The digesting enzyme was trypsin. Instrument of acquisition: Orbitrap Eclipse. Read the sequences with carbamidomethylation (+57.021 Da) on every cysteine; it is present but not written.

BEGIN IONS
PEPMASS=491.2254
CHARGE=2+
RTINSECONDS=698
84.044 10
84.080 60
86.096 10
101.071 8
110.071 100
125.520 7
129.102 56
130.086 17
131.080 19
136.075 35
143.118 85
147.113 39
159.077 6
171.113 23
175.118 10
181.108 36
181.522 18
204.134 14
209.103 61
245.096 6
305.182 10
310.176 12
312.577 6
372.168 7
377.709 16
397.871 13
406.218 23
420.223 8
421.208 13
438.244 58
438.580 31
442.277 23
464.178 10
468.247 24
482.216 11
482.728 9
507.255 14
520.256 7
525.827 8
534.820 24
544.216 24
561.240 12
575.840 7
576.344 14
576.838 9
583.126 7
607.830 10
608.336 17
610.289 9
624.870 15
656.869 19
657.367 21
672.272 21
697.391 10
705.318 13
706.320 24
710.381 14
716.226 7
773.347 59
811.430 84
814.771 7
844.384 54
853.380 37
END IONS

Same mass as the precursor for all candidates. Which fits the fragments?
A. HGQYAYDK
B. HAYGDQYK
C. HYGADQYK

B
Matched fragment ions of the b and y series: 2 for A, 9 for B and 5 for C.

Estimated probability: 99%
Interpreted peaks:
84.044 imm. Q-17
84.080 imm. K-17
101.071 imm. Q
110.071 imm. H
129.102 y1-18
130.086 y1-17
136.075 imm. Y
147.113 y1
181.108 a2
209.103 b2
310.176 y2
372.168 b3
420.223 y3-18
421.208 y3-17
464.178 int YGDQ
482.216 precursor-18^2+
544.216 b5
610.289 y5
672.272 b6
773.347 y6
844.384 y7